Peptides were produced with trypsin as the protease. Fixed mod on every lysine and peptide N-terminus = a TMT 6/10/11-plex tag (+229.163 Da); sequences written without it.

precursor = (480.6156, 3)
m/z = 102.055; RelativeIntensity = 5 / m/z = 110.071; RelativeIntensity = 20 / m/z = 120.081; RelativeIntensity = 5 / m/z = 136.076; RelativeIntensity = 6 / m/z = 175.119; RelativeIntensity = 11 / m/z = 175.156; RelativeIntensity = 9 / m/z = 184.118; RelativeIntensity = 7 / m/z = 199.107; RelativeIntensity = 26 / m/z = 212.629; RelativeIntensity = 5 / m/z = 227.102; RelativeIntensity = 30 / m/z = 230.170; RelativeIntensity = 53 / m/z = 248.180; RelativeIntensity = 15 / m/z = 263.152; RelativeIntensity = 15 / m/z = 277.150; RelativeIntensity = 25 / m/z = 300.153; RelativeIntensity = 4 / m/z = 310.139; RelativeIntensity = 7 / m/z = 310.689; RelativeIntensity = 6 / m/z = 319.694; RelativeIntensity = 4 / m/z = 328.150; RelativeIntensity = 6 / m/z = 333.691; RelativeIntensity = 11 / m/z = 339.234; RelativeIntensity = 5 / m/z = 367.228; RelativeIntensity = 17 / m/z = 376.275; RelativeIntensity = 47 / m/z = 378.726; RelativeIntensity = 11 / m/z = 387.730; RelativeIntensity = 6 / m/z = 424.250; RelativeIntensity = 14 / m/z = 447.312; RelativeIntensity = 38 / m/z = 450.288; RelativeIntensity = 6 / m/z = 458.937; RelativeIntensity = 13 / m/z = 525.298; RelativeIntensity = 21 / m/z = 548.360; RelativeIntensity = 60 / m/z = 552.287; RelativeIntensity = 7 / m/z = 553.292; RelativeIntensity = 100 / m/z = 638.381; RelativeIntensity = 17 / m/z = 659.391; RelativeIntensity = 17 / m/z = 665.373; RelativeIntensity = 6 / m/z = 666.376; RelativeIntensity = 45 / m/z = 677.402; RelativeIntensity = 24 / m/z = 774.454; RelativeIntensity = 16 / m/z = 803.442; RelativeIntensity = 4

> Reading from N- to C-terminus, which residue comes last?
Lysine (K).

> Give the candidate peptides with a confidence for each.
HGELPETAK [secure]

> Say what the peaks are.
553.29  b(3)
548.36  y(3)
230.17  tag ion
376.28  y(1)
666.38  b(4)
447.31  y(2)
227.10  internal-PE
199.11  internal-PE-CO
277.15  b(3)^2+
677.40  y(4)
525.30  a(3)
110.07  H immonium
659.39  y(4)-H2O
367.23  b(1)
638.38  a(4)
774.45  y(5)
424.25  b(2)
333.69  b(4)^2+
378.73  y(5)-H2O^2+
310.14  internal-PET-H2O
184.12  b(1)^2+
387.73  y(5)^2+
328.15  internal-PET
212.63  b(2)^2+
339.23  a(1)
102.06  E immonium
300.15  internal-GEL

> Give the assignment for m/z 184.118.
What appears at m/z 184.118 is b(1)^2+, namely the first residue (H), charge 2+.

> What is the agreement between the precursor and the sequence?
m/z (calc) = 480.6135; error = +4.4 ppm.

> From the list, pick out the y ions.
y1, y2, y3, y4 and y5.